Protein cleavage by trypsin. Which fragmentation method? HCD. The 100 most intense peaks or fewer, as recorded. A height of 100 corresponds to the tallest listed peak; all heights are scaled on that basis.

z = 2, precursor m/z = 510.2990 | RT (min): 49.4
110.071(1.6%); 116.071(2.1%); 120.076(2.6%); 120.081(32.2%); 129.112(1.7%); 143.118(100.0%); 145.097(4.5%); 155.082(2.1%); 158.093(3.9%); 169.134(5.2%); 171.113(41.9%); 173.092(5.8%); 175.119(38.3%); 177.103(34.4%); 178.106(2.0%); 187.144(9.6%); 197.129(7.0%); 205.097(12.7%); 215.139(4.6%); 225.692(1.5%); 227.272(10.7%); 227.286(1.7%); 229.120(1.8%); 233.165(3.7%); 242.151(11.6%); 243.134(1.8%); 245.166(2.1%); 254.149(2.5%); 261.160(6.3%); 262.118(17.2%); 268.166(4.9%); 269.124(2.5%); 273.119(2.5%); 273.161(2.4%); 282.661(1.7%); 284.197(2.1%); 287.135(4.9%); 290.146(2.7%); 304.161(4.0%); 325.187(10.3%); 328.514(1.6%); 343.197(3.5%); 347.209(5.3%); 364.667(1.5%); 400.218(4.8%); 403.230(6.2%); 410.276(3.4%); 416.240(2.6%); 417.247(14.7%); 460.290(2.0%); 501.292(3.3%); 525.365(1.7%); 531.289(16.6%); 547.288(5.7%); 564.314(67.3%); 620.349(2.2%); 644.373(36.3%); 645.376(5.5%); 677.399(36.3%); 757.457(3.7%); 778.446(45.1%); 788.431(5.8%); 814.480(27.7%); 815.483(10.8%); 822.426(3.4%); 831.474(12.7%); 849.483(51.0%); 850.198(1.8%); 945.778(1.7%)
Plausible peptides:
* GLATIFLER (high)
Modifications: none
Calculated mass: 1018.5811 Da
Precursor error: +2.3 ppm
Intensity explained: 68%
Backbone bonds with an ion: 7 of 8
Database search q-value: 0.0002
Cleavage: one end was not made by the enzyme
Order not fixed by the main ion series: G1-L2
Peak annotations: 120.081 F immonium, 129.112 R immonium, 143.118 a_2, 145.097 internal AT-28, 155.082 internal AT-18, 158.093 y_1-17, 171.113 b_2, 173.092 internal AT, 175.119 y_1, 187.144 internal TI-28, 197.129 internal TI-18, 215.139 internal TI, 233.165 internal IF-28, 242.151 b_3, 243.134 internal LE, 261.160 internal IF, 282.661 y_4^2+, 287.135 y_2-17, 304.161 y_2, 325.187 b_4-18, 343.197 b_4, 400.218 y_3-17, 416.240 y_7-18^2+, 417.247 y_3, 501.292 parent-18^2+, 547.288 y_4-17, 564.314 y_4, 677.399 y_5, 778.446 y_6, 831.474 y_7-18, 849.483 y_7